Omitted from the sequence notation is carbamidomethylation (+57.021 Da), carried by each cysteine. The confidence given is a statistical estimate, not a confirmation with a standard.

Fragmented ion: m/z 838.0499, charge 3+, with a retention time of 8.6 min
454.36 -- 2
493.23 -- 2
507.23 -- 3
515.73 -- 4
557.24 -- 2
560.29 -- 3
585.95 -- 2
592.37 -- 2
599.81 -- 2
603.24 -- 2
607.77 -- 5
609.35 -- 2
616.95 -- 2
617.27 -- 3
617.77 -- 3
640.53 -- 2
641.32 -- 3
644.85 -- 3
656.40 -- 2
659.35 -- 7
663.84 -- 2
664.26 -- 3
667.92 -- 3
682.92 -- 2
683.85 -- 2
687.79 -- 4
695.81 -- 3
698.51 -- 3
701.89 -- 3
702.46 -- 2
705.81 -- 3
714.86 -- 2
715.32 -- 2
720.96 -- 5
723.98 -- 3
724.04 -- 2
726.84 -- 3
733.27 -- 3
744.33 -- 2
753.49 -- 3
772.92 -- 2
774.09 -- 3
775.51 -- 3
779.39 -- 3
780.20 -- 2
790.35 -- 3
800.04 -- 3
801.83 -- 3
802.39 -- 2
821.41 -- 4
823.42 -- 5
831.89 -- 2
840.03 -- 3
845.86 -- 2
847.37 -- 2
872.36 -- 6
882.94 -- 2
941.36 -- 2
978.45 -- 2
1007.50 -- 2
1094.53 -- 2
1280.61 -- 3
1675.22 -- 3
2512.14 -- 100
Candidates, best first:
1. N(deam)NYRN(deam)AHSATTWSGQYVGGAEAR: weak
2. NN(deam)YRN(deam)AHSATTWSGQYVGGAEAR: very weak
3. N(deam)N(deam)YRNAHSATTWSGQYVGGAEAR: very weak
Source protein: Streptavidin (P22629); Observed mass: 2511.128 Da
Peak identities for the leading candidate:
b9++	515.73
b10-H2O++	557.24
y6	560.29
b11-H2O++	607.77
y7	659.35
b5	664.26
b13-H2O++	744.33
b15++	845.86
b7	872.36
y10	1007.50
y11	1094.53
y12	1280.61
precursor	2512.14

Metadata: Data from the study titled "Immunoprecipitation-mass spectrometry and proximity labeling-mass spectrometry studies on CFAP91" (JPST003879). The sample comes from Mus musculus. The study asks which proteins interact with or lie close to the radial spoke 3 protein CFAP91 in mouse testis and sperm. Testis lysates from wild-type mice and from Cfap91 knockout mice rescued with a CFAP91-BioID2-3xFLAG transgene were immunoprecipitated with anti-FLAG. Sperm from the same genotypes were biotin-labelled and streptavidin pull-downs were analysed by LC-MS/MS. Experimental condition: method: nanoLC-MS/MS, timsTOF Pro. Peptides were generated by digestion with trypsin.